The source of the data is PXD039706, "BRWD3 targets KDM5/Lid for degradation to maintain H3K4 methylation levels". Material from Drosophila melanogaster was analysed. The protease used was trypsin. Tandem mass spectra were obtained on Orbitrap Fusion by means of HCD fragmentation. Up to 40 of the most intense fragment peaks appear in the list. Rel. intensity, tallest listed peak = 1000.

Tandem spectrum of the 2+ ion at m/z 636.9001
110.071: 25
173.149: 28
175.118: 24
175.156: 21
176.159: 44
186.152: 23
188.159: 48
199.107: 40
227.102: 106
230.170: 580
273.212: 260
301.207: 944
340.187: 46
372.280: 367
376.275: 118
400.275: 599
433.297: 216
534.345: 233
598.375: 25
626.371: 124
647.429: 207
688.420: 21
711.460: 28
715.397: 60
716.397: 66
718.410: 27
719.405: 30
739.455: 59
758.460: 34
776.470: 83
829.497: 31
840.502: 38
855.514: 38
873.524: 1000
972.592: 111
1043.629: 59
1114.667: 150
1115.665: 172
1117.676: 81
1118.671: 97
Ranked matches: {"[+229.1629]-AVPELTGK[+229.1629]": "99%"}
PTMs: a TMT 6/10/11-plex tag on the N-terminus and a TMT 6/10/11-plex tag on K8
Calculated monoisotopic mass: 1271.7855 Da
Precursor mass error: +0.1 ppm
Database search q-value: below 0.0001
Protein: LD07532p (wal, Q7KLW5)
Position in protein: 332-339
Interpreted peaks:
110.071: 25 <?>
173.149: 28 <?>
175.118: 24 <?>
175.156: 21 <?>
176.159: 44 <?>
186.152: 23 <?>
188.159: 48 <?>
199.107: 40 <int. PE-CO>
227.102: 106 <int. PE>
230.170: 580 <tag ion>
273.212: 260 <a1+>
301.207: 944 <b1+>
340.187: 46 <int. PEL>
372.280: 367 <a2+>
376.275: 118 <y1+>
400.275: 599 <b2+>
433.297: 216 <y2+>
534.345: 233 <y3+>
598.375: 25 <a4+>
626.371: 124 <b4+>
647.429: 207 <y4+>
688.420: 21 <?>
711.460: 28 <a5+>
715.397: 60 <?>
716.397: 66 <?>
718.410: 27 <?>
719.405: 30 <?>
739.455: 59 <b5+>
758.460: 34 <y5-H2O+>
776.470: 83 <y5+>
829.497: 31 <?>
840.502: 38 <b6+>
855.514: 38 <y6-H2O+>
873.524: 1000 <y6+>
972.592: 111 <y7+>
1043.629: 59 <?>
1114.667: 150 <?>
1115.665: 172 <?>
1117.676: 81 <?>
1118.671: 97 <?>